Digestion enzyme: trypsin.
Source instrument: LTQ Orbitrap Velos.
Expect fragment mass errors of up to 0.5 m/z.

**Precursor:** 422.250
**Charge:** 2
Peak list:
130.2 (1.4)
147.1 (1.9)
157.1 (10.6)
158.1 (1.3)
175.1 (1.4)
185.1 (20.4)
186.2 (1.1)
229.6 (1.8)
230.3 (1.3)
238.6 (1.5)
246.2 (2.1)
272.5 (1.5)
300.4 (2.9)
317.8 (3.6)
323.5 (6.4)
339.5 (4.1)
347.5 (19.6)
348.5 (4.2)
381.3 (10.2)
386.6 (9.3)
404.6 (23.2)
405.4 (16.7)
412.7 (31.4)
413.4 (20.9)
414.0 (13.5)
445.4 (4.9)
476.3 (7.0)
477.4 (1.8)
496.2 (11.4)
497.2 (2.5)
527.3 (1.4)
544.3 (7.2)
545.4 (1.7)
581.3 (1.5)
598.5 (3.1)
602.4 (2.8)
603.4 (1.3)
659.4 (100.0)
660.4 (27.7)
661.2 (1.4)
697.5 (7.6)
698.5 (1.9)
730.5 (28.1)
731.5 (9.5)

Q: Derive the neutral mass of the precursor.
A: The calculation (m/z − 1.00728) × 2 returns 842.485 Da.

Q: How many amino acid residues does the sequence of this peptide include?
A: 8 residues in total.

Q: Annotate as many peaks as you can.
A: y6 = 659.4, y7 = 730.5, y6 13C = 660.4, parent-H2O²⁺ = 413.4, b2 = 185.1, a2 = 157.1, b4-H2O = 381.3, y7 13C = 731.5, b7 = 697.5, y5 = 544.3, y4 = 445.4, b6 = 598.5, y2 = 246.2, b7 13C = 698.5, y5 13C = 545.4

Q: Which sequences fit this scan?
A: IADVQAVK
Confidence: 0.99
Runners-up: none close

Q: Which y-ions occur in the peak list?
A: y2, y4, y5, y6 and y7.